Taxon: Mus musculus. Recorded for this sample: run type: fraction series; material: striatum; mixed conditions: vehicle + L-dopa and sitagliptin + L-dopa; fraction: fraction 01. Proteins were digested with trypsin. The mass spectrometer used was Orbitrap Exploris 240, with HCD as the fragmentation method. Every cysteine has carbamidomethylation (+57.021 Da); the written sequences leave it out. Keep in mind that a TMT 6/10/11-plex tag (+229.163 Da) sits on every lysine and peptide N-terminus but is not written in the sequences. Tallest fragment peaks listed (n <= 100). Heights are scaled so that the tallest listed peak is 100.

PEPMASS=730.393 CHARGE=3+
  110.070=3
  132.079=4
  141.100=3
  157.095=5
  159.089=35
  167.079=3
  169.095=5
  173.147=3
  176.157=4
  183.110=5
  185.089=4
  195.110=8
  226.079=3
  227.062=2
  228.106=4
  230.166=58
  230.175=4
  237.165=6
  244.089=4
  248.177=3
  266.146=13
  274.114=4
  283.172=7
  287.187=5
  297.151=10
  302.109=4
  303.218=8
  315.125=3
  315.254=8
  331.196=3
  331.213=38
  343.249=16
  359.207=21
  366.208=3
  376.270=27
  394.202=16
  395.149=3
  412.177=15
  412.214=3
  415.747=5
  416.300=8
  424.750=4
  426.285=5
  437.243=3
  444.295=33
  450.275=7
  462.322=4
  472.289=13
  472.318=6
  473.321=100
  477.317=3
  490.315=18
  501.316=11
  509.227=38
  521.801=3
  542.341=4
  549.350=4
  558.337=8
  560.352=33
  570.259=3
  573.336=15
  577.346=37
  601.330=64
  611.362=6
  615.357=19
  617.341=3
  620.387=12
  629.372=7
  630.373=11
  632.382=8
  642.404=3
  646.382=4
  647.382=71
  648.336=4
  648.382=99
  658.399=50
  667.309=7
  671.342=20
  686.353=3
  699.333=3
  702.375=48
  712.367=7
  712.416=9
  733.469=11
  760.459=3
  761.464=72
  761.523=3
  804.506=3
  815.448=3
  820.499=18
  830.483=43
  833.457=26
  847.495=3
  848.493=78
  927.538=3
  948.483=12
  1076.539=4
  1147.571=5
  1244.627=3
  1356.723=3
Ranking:
#1 LFSALSPPAQDWSSPK, probability 0.99
Modified residues: only the fixed ones
Formula: C96[13C]8H159N21[15N]2O28
Calculated monoisotopic mass: 2188.1934 Da
Backbone bonds with an ion: 15 of 15
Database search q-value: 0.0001
From protein: Dynein axonemal assembly factor 9 (Dnaaf9, Q7TT23)
Location: 682-697
Taxon: Mus musculus
Observed mass: 2188.157 Da
Fragment assignments:
141.10: internal PA-CO
157.10: internal SP-CO
159.09: imm(W)
167.08: internal SP-H2O
169.10: internal PA
185.09: internal SP
195.11: internal PP
230.17: tag ion
237.17: y2 2+
244.09: internal QD
266.15: internal PPA
274.11: internal WS
297.15: internal PAQ
302.11: internal DW
315.13: internal AQD
315.25: a1
343.25: b1
376.27: y1
394.20: internal PPAQ
412.18: internal PAQD
462.32: a2
473.32: y2
490.32: b2
509.23: internal PPAQD
542.34: y3-H2O
549.35: a3
560.35: y3
577.35: b3
620.39: a4
629.37: y4-H2O
630.37: b4-H2O
647.38: y4
648.38: b4
671.34: y10 2+
733.47: a5
761.46: b5
815.45: y5-H2O
820.50: a6
830.48: b6-H2O
833.46: y5
848.49: b6
927.54: b7-H2O
948.48: y6
1076.54: y7
1147.57: y8
1244.63: y9
1356.72: b11